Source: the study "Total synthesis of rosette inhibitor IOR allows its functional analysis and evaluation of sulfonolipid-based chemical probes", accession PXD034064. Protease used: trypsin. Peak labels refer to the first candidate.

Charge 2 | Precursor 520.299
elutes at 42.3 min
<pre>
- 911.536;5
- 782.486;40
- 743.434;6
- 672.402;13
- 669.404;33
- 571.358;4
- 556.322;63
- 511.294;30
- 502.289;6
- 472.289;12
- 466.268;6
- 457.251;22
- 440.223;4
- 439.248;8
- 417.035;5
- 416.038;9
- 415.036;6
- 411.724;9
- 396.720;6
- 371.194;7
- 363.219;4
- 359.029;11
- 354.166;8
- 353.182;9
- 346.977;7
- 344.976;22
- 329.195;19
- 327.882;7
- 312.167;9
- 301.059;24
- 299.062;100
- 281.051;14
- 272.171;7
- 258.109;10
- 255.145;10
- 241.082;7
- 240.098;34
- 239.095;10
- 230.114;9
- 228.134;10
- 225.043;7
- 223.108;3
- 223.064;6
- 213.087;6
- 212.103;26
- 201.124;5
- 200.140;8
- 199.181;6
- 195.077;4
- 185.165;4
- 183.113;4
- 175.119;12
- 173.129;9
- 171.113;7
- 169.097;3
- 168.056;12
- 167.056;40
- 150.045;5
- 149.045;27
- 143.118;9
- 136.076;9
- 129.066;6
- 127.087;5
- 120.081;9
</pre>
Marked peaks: 175.119 is y(1), 272.171 is y(2), 329.195 is y(3), 457.251 is y(4), 556.322 is y(5), 669.404 is y(6), 782.486 is y(7), 911.536 is y(8), 258.109 is b(2), 371.194 is b(3), 255.145 is y(2)-NH3, 312.167 is y(3)-NH3, 440.223 is y(4)-NH3, 240.098 is b(2)-H2O, 241.082 is b(2)-NH3, 353.182 is b(3)-H2O, 354.166 is b(3)-NH3, 466.268 is b(4)-H2O, 230.114 is a(2), 511.294 is p-H2O^2+, 200.140 is int VQ-CO, 228.134 is int VQ
Assignment: QELIVQGPR [99%]
Modified residues: none
Elemental formula: C45H78N14O14
Matched intensity: 42%
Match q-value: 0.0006
From protein: Cytoplasmic dynein 2 heavy chain 1 (PTSG_08094, F2UHZ4)
Location: 3387-3395
Precursor neutral mass: 1038.583 Da
Order taken from the database: none